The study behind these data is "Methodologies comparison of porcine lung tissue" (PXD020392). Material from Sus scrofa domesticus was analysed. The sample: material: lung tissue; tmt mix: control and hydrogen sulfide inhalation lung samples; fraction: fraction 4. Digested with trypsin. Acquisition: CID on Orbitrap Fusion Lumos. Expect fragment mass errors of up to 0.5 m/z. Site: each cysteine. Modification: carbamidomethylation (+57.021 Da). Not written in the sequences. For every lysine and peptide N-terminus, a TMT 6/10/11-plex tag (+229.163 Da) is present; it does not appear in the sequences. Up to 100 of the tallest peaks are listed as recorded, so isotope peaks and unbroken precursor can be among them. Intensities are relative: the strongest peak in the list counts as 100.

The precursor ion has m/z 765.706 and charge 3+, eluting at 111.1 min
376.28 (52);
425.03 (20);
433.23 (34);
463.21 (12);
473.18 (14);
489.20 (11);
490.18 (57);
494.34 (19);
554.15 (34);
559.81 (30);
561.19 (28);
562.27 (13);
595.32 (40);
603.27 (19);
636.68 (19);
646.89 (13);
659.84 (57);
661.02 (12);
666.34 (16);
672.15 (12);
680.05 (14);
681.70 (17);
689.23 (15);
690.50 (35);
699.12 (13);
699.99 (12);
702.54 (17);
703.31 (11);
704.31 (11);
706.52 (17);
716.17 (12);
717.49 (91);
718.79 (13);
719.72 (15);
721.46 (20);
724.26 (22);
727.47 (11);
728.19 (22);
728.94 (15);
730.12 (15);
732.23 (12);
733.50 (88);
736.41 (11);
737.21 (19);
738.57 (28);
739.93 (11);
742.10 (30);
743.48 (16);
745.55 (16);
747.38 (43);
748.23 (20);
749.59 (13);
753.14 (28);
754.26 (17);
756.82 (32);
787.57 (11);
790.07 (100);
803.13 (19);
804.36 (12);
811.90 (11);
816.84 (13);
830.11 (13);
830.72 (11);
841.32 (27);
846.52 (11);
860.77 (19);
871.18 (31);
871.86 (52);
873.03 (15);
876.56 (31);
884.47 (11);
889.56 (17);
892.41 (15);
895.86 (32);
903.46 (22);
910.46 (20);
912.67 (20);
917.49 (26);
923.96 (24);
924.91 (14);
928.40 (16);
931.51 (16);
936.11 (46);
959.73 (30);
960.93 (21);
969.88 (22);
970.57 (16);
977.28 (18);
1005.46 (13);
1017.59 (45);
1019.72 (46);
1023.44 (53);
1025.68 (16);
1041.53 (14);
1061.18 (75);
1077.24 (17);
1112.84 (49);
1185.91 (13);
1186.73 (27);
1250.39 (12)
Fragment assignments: 425.03 [y3 +YSR] | 717.49 [y5 +YE] | 1005.46 [b7] | 559.81 [b8++ +L] | 595.32 [b9++ +A] | 659.84 [b10++ +E] | 733.50 [b11++ +F] | 790.07 [b12++ +L] | 871.86 [b13++ +Y] | 936.11 [b14++ +E] | 1017.59 [b15++ +Y] | 1061.18 [b16++ +S] | 554.15 [y4 or y8++]
Proposed sequence: DADPETFLAEFLYEYSR, 0.90
Formula: C103[13C]4H152N21[15N]O34
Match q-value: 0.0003
Precursor neutral mass: 2294.096 Da
Order taken from the database: D1-F7